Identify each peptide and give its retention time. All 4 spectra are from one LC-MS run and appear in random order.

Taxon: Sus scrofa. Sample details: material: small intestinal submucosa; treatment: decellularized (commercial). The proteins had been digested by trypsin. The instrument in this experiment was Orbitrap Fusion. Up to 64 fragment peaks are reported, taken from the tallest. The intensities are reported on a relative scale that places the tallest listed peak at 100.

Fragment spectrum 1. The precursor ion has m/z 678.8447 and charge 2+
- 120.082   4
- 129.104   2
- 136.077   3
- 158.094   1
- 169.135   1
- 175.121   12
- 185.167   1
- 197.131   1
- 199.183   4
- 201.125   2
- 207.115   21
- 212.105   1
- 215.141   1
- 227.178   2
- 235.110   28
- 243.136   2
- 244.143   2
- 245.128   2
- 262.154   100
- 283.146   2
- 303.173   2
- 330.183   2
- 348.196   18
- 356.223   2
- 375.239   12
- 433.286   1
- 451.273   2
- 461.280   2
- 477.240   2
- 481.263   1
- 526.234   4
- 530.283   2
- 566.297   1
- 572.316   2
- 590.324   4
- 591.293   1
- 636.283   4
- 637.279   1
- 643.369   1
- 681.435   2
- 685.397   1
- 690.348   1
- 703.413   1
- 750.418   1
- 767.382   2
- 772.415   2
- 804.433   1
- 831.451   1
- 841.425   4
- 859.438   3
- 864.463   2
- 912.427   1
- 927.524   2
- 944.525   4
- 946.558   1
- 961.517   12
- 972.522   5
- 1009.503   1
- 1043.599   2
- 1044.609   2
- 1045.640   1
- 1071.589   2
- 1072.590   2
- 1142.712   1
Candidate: SFLIEIQC(+47.98)ISR, probability 0.90
Matched peaks:
- 175.121: y1+
- 262.154: y2+
- 375.239: y3+
- 526.234: y4+
- 767.382: y6+
- 1009.503: y8+
- 235.110: b2+
- 348.196: b3+
- 461.280: b4+
- 590.324: b5+
- 703.413: b6+
- 158.094: y1-NH3+
- 244.143: y2-H2O+
- 245.128: y2-NH3+
- 636.283: y5-H2O+
- 330.183: b3-H2O+
- 572.316: b5-H2O+
- 685.397: b6-H2O+
- 207.115: a2+
- 433.286: a4+
- 199.183: LI-CO internal
- 201.125: IS internal
- 215.141: IE-CO internal
- 227.178: LI internal
- 243.136: IE internal
- 356.223: LIE internal
- 120.082: imm. F
Elution time: 102.0 minutes

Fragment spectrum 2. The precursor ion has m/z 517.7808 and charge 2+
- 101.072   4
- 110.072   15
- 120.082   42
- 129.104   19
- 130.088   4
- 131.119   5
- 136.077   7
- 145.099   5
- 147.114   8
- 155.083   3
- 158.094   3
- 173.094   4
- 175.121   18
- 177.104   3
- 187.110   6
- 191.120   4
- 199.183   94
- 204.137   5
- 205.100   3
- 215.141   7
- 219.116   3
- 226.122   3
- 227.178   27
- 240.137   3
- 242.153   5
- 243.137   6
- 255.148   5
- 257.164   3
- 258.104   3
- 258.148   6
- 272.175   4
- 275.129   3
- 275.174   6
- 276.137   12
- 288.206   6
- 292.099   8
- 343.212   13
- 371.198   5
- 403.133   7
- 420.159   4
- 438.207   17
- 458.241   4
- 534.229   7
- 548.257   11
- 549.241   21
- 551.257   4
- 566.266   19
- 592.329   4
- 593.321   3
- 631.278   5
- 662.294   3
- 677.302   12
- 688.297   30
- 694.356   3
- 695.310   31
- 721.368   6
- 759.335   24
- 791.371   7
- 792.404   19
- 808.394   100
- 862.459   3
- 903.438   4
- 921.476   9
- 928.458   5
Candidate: LILEQM(+31.99)QK, probability 0.90
Matched peaks:
- 147.114: y1+
- 275.174: y2+
- 438.207: y3+
- 566.266: y4+
- 695.310: y5+
- 808.394: y6+
- 921.476: y7+
- 227.178: b2+
- 129.104: y1-H2O+
- 130.088: y1-NH3+
- 257.164: y2-H2O+
- 258.148: y2-NH3+
- 548.257: y4-H2O+
- 549.241: y4-NH3+
- 677.302: y5-H2O+
- 791.371: y6-NH3+
- 199.183: a2+
- 215.141: LE-CO internal
- 243.137: LE internal
- 292.099: QM(+31.99) internal
- 371.198: LEQ internal
- 420.159: QM(+31.99)Q internal
- 534.229: LEQM(+31.99) internal
- 101.072: imm. Q
Elution time: 45.3 minutes

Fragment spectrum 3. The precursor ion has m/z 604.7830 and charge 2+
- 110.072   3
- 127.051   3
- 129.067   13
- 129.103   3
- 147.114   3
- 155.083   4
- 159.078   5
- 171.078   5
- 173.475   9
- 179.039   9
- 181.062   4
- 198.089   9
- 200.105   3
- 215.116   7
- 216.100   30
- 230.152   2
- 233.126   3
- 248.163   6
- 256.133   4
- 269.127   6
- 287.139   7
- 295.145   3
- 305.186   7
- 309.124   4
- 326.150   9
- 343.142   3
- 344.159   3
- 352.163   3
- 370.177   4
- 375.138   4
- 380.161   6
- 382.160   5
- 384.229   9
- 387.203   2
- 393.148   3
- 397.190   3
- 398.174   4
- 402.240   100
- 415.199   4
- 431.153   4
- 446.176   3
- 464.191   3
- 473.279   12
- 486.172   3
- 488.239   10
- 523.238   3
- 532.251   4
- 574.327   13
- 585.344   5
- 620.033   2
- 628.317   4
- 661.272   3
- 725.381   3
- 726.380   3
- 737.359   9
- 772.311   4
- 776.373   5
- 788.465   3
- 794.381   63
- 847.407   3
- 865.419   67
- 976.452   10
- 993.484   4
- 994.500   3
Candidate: GASQAGM(+31.99)TAPGTK, probability 0.90
Matched peaks:
- 147.114: y1+
- 248.163: y2+
- 305.186: y3+
- 402.240: y4+
- 473.279: y5+
- 574.327: y6+
- 737.359: y7+
- 794.381: y8+
- 865.419: y9+
- 993.484: y10+
- 129.067: b2+
- 216.100: b3+
- 344.159: b4+
- 415.199: b5+
- 129.103: y1-H2O+
- 230.152: y2-H2O+
- 384.229: y4-H2O+
- 776.373: y8-H2O+
- 847.407: y9-H2O+
- 976.452: y10-NH3+
- 488.239: y10-H2O++
- 532.251: y11-NH3++
- 198.089: b3-H2O+
- 326.150: b4-H2O+
- 397.190: b5-H2O+
- 398.174: b5-NH3+
- 387.203: a5+
- 155.083: PG internal
- 159.078: AS internal
- 200.105: QA internal
- 256.133: PGT internal
- 269.127: ASQ-H2O internal
- 287.139: ASQ internal
- 393.148: AGM(+31.99)T internal
Elution time: 21.7 minutes

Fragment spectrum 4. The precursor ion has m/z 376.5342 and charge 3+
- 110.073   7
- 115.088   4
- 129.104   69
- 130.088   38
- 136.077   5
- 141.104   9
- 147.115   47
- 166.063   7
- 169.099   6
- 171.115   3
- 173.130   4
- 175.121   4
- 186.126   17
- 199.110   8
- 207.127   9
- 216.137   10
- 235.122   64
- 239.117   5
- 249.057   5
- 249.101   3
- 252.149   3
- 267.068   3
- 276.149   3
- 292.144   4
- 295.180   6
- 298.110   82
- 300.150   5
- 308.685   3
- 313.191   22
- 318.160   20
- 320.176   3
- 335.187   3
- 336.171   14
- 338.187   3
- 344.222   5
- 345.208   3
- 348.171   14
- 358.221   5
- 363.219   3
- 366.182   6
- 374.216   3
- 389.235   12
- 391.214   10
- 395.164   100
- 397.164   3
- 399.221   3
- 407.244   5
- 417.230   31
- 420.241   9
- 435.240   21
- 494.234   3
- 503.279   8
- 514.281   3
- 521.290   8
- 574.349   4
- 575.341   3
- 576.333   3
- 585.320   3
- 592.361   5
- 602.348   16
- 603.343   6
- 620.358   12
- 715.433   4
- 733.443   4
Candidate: IGKPHTVPC(+47.98)K, probability 0.90
Matched peaks:
- 147.115: y1+
- 298.110: y2+
- 395.164: y3+
- 494.234: y4+
- 171.115: b2+
- 733.443: b7+
- 129.104: y1-H2O+
- 130.088: y1-NH3+
- 141.104: b3-H2O++
- 308.685: b6-H2O++
- 715.433: b7-H2O+
- 358.221: b7-H2O++
- 318.160: PHT-H2O internal
- 320.176: HTV-H2O internal
- 336.171: PHT internal
- 338.187: HTV internal
- 363.219: KPH internal
- 420.241: GKPH internal
- 435.240: PHTV internal
- 110.073: imm. H
Elution time: 22.6 minutes